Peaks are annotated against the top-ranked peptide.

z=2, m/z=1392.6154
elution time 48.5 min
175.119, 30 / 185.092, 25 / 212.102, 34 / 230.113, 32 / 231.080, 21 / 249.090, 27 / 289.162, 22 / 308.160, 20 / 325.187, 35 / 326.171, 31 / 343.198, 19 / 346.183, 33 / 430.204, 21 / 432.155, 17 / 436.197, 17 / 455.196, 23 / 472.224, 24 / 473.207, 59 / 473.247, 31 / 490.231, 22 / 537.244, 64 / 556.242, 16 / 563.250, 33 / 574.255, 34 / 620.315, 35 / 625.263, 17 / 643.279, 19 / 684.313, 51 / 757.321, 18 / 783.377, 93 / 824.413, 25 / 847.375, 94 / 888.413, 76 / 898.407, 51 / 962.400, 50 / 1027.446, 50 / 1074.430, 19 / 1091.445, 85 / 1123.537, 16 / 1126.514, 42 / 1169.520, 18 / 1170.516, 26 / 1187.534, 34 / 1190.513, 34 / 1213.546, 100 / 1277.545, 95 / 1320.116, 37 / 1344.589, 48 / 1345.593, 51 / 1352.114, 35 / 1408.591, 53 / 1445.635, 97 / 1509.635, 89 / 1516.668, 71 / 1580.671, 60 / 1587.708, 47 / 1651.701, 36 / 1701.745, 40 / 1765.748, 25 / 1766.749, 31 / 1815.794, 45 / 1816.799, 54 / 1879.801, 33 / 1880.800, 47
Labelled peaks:
mz,ion
175.119,y1
289.162,y2
436.197,y3
537.244,y4
684.313,y5
847.375,y6
962.400,y7
1091.445,y8
1190.513,y9
1277.545,y10
1408.591,y11
1509.635,y12
1580.671,y13
1651.701,y14
1765.748,y15
1879.801,y16
230.113,b2
343.198,b3
490.231,b4
473.247,y4-CH4SO
620.315,y5-CH4SO
783.377,y6-CH4SO
898.407,y7-CH4SO
1027.446,y8-CH4SO
1126.514,y9-CH4SO
1213.546,y10-CH4SO
1344.589,y11-CH4SO
1445.635,y12-CH4SO
1516.668,y13-CH4SO
1587.708,y14-CH4SO
1701.745,y15-CH4SO
1815.794,y16-CH4SO
212.102,b2-H2O
325.187,b3-H2O
326.171,b3-NH3
472.224,b4-H2O
473.207,b4-NH3
574.255,b5-NH3
888.413,b8-NH3
1187.534,b11-NH3
231.080,internal-M[+15.9949]T-H2O
249.090,internal-M[+15.9949]T
1345.593,y11-CH4SO isotope
1766.749,y15 isotope
1816.799,y16-CH4SO isotope
1880.800,y16 isotope
ID: QTIM[+15.9949]TSNLNNAATMSVEDYFTM[+15.9949]NR (almost certain, 99%)
PTMs: oxidation on M4 and oxidation on M22 | Precursor mass error: -1.4 ppm | Neutral mass: 2783.216 Da

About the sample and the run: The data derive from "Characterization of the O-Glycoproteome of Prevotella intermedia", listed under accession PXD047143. Sample source (organism): Prevotella intermedia ATCC 25611 = DSM 20706. Conditions of this sample: strain: ATCC 25611. The protease used was trypsin. Spectrometer: Orbitrap Fusion Lumos.